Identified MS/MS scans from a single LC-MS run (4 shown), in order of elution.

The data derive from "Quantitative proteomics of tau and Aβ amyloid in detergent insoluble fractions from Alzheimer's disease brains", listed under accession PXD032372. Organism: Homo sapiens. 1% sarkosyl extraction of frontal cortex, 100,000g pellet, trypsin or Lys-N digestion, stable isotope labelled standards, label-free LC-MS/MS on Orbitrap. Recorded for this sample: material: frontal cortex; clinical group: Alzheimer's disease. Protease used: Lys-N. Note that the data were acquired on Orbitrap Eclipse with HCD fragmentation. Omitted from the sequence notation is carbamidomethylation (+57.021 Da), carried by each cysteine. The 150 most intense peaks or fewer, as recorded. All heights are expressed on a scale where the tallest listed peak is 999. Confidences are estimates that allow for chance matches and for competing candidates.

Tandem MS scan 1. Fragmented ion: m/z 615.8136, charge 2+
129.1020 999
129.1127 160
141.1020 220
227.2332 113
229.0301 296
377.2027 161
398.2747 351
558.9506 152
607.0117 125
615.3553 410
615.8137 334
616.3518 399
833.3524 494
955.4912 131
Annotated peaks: y3 377.2027 | y7 833.3524 | b4 398.2747 | b9 955.4912 | precursor²⁺ 615.8137
Top candidate: KGLVPEDDTKE
Certainty: 90%
Close rivals: none found

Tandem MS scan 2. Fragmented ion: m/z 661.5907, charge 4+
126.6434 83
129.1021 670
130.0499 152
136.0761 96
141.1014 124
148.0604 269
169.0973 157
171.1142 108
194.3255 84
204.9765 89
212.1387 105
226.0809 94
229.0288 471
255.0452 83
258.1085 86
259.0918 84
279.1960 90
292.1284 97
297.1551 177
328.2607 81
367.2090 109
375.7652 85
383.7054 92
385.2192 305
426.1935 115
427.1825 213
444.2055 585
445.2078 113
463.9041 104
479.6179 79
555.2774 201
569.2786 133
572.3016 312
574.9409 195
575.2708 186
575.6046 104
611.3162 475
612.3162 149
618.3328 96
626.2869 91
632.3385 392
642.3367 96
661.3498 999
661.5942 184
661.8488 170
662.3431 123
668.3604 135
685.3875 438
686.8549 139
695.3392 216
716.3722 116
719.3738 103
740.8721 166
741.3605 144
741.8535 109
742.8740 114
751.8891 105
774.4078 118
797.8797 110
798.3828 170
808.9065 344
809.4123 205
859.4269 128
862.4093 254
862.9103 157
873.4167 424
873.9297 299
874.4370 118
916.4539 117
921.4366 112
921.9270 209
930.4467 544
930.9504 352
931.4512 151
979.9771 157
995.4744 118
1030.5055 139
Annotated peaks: y1 148.0604 | y4 444.2055 | y5 572.3016 | y6 685.3875 | b3 385.2192 | b5 611.3162 | b9 995.4744 | b13²⁺ 695.3392 | b13³⁺ 463.9041 | b14²⁺ 751.8891 | b15²⁺ 808.9065 | b16²⁺ 873.4167 | b17²⁺ 930.4467 | b18²⁺ 979.9771 | y1-H2O 130.0499 | y2-H2O 258.1085 | y2-NH3 259.0918 | y4-H2O 426.1935 | y4-NH3 427.1825 | y5-NH3 555.2774 | y6-NH3 668.3604 | b3-H2O 367.2090 | b5-H2O²⁺ 297.1551 | b14-H2O²⁺ 742.8740 | b17-H2O²⁺ 921.4366 | b17-NH3²⁺ 921.9270 | int. PA-CO 141.1014 | int. PA 169.0973 | int. LG 171.1142 | y4+i 445.2078 | b5+i 612.3162 | b15²⁺+i 809.4123 | b17²⁺+i 930.9504 | b17²⁺+2i 931.4512
Top candidate: KQQPEPASELGHSLNENVLKPAQE
Certainty: 99%
Close rivals: none found

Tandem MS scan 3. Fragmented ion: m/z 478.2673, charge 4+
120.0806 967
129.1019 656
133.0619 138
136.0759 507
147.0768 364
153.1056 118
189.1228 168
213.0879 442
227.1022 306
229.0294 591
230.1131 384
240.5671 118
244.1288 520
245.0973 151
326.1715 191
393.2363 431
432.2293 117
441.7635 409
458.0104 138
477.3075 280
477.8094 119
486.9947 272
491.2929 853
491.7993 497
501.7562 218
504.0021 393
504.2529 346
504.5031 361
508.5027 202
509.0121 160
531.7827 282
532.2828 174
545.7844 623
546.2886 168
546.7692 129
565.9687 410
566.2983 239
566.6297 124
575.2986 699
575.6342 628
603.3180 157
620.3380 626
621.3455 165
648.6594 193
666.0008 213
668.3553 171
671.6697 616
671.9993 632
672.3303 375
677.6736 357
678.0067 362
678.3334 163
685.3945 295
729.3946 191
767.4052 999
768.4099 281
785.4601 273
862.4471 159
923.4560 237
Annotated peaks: y6 685.3945 | b7 785.4601 | b7²⁺ 393.2363 | b8²⁺ 441.7635 | b9²⁺ 491.2929 | y6-NH3 668.3553 | b14-NH3²⁺ 767.4052 | int. PDL 326.1715 | b9²⁺+i 491.7993
Top candidate: KSRLQTAPVPM(ox)PDLKNV
Certainty: 90%
Close rivals: none found

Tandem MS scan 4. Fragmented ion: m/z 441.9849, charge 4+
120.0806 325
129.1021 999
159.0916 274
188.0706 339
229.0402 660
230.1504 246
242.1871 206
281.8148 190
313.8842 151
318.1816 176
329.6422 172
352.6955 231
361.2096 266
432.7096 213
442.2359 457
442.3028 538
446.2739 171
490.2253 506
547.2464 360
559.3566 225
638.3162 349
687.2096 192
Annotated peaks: y2 318.1816 | y3 446.2739 | y4 559.3566 | b7²⁺ 352.6955 | b8²⁺ 432.7096 | b9²⁺ 490.2253 | b10²⁺ 547.2464 | Imm-F 120.0806 | Imm-W 159.0916
Top candidate: KRFASGGCDNLIKLW
Certainty: 99%
Close rivals: none found